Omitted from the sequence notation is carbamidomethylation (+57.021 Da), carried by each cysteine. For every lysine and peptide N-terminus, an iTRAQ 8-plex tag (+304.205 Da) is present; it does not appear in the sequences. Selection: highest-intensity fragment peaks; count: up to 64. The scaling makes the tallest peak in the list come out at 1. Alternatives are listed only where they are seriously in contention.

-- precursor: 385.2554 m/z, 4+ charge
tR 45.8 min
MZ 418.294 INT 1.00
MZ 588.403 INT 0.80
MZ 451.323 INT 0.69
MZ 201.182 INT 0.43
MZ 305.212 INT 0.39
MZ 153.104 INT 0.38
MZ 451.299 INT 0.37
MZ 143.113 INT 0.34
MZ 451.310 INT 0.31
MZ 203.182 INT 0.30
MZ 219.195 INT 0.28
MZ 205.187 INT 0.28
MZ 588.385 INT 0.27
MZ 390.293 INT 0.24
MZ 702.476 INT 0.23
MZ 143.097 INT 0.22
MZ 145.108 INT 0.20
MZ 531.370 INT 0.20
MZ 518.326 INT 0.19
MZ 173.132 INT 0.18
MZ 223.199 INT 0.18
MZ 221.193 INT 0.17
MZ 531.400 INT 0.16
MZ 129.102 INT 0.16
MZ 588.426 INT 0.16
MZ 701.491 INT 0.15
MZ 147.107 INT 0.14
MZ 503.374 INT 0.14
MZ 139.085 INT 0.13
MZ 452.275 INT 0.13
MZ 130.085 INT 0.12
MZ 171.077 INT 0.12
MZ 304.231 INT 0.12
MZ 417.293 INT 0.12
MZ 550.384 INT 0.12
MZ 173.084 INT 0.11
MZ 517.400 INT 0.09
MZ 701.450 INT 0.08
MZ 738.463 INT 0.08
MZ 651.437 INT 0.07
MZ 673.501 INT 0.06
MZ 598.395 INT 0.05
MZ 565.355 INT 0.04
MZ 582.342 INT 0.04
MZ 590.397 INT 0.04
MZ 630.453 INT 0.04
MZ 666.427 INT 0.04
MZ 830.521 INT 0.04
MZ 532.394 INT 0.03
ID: LLGIVSTVK
P(correct): 99%
Modified residues: only the fixed ones
Molecular formula: C57[13C]14H128N16[15N]2O18
Theoretical neutral mass: 1537.0064 Da
Cleavages seen: 8 of 8
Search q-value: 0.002
Protein: Beta-hexosaminidase subunit beta (HEXB, P49614)
Position in protein: 365-373
Interpreted peaks:
| m/z | ion |
|---|---|
| 451.323 | y1 |
| 550.384 | y2 |
| 651.437 | y3 |
| 738.463 | y4 |
| 418.294 | b1 |
| 531.370 | b2 |
| 588.403 | b3 |
| 701.491 | b4 |
| 305.212 | cleaved tag |

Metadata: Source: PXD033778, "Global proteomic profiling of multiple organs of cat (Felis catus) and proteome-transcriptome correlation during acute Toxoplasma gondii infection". The sample comes from Felis catus. Conditions of this sample: time: 7 days post-infection. Proteins were digested with trypsin. Tandem mass spectra were obtained on TripleTOF 5600.